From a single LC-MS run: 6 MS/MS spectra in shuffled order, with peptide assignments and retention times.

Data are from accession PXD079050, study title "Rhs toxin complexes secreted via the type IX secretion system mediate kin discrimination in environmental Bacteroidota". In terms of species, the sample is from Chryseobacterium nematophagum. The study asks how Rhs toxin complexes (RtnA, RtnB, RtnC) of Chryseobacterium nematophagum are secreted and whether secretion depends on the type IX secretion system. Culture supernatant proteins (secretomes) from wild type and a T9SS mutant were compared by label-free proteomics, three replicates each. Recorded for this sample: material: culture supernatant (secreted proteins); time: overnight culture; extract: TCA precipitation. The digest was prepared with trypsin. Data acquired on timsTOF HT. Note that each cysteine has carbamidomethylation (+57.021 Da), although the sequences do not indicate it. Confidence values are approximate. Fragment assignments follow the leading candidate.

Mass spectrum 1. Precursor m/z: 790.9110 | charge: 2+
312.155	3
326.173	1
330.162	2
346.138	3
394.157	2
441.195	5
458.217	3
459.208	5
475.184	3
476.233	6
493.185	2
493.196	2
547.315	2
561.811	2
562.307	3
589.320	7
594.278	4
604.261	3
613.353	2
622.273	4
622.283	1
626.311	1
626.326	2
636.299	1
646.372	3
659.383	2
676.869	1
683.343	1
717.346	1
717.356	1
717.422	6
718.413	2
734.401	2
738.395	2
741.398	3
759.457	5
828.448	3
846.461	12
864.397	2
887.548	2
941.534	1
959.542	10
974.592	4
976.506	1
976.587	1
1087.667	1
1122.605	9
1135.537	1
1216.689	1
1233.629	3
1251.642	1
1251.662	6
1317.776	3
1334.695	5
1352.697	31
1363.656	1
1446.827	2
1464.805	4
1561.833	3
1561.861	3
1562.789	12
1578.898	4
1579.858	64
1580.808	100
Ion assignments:
476.233	y4
589.320	y5
717.422	y6
846.461	y7
959.542	y8
1122.605	y9
561.811	y9^2
1251.642	y10
626.326	y10^2
1352.697	y11
330.162	b3
459.208	b4
622.273	b5
864.397	b7
1363.656	b11
458.217	y4-18
828.448	y7-18
941.534	y8-18
1233.629	y10-18
1334.695	y11-18
312.155	b3-18
441.195	b4-18
604.261	b5-18
717.346	b6-18
594.278	a5
1580.808	parent
Candidates:
1. DLTEYLEKLEEAK - 0.99
Recorded at 53.1 min

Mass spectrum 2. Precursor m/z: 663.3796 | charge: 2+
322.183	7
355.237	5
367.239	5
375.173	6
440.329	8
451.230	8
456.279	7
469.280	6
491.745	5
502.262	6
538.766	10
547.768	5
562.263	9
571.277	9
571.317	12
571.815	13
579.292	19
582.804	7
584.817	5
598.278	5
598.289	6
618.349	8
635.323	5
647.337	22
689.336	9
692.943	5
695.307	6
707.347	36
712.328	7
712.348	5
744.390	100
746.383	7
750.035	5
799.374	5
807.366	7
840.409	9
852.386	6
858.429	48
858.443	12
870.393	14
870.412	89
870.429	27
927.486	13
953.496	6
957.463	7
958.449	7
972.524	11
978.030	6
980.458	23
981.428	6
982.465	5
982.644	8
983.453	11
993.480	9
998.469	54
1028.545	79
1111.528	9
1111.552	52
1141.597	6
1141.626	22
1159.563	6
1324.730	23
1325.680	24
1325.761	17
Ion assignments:
647.337	y6
744.390	y7
858.429	y8
1028.545	y10
1141.626	y11
571.317	y11^2
355.237	b4
953.496	y9-18
598.289	internal PGSEQV
571.815	y11^2+i
Candidates:
1. AILGINPGSEQVK - 0.99
Likely co-fragmented peptide: TILQYQQEFR, 2+, precursor 663.35. Ions: y3 451.230, y4 579.292, y5 707.347, y6 870.412, y7 998.469, y8 1111.552
Recorded at 37.8 min

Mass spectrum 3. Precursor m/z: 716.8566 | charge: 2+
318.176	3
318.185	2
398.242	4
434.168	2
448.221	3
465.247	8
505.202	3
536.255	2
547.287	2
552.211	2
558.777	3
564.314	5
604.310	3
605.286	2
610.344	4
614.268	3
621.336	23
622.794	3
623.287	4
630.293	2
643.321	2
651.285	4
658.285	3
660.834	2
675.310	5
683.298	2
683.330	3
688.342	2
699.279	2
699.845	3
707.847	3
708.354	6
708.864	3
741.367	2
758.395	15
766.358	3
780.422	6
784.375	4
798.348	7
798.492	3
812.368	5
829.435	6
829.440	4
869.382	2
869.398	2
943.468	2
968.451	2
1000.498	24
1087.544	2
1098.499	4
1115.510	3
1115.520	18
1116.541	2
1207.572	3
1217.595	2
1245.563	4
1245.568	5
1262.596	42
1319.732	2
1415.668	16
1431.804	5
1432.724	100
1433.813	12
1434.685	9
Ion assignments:
318.176	y3
465.247	y4
564.314	y5
621.336	y6
758.395	y7
829.435	y8
943.468	y9
1000.498	y10
1262.596	y12
688.342	y13^2
318.185	b3
675.310	b7
812.368	b8
869.382	b9
968.451	b10
1115.520	b11
448.221	y4-17
547.287	y5-17
604.310	y6-17
741.367	y7-17
1245.563	y12-17
622.794	y12-18^2
623.287	y12-17^2
658.285	b7-17
1098.499	b11-17
784.375	a8
707.847	parent-18^2
434.168	internal FDGN
708.354	parent-18^2+i
Candidates:
1. GIFDGNAHGVFNGK - 0.99
Recorded at 35.9 min

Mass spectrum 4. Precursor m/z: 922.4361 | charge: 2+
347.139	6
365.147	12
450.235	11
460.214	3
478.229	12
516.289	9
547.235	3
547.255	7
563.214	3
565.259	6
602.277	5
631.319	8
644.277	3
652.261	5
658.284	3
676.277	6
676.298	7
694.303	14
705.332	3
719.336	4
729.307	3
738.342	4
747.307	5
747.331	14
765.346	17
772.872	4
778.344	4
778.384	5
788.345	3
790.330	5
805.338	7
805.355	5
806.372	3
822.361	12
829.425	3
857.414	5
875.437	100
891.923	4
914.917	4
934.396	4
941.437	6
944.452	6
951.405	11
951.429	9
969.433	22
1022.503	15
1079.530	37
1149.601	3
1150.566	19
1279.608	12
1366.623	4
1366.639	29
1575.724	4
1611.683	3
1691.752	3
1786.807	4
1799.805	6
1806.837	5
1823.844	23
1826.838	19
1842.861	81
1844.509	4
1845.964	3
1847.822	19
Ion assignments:
516.289	y4
631.319	y5
778.384	y6
875.437	y7
1022.503	y8
1079.530	y9
1150.566	y10
1279.608	y11
1366.639	y12
365.147	b3
478.229	b4
565.259	b5
694.303	b6
765.346	b7
822.361	b8
969.433	b9
347.139	b3-18
460.214	b4-18
547.255	b5-18
676.298	b6-18
747.331	b7-18
805.338	b8-17
951.429	b9-18
450.235	a4
941.437	a9
Candidates:
1. YSNISEAGFPFDNNIR - 0.99
Recorded at 45.9 min

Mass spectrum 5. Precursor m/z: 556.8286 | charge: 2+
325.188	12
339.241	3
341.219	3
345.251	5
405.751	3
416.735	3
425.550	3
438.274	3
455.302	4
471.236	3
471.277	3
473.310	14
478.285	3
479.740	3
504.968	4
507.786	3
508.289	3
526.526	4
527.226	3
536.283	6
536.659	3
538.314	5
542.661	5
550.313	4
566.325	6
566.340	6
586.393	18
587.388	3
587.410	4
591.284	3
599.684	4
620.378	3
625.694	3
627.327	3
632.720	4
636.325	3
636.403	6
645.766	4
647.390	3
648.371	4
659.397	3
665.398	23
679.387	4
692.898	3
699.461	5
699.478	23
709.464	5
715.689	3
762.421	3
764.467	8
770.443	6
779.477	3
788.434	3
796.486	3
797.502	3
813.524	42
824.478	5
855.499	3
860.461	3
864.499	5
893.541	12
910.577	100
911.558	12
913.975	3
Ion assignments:
345.251	y3
473.310	y4
586.393	y5
699.478	y6
813.524	y7
910.577	y8
455.302	y4-18
893.541	y8-17
325.188	internal PNI
341.219	internal NII
438.274	internal PNII
665.398	internal PNIIQV
Candidates:
1. AMPNIIQVVK - 0.99
Recorded at 44.3 min

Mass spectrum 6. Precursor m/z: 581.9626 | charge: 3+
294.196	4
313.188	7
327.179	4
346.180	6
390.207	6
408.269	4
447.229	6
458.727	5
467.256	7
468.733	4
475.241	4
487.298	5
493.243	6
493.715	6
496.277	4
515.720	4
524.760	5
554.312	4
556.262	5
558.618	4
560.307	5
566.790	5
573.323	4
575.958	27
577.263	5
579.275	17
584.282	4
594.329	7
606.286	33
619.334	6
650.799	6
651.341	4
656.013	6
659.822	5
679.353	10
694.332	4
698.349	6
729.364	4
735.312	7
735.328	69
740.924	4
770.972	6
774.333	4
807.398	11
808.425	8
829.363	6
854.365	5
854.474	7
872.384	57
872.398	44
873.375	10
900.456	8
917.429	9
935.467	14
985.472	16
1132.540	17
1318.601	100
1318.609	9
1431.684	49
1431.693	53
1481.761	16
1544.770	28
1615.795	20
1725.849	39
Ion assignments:
390.207	y3
606.286	y5
735.328	y6
872.384	y7
985.472	y8
493.243	y8^2
1132.540	y9
1318.601	y11
1431.684	y12
1544.770	y13
1615.795	y14
313.188	b3
854.365	y7-18
650.799	y11-18^2
594.329	b6-18
854.474	b8-18
496.277	b9-18^2
575.958	parent-18^3
Candidates:
1. QALLGEFLHESENTR - 0.99
Recorded at 43.8 min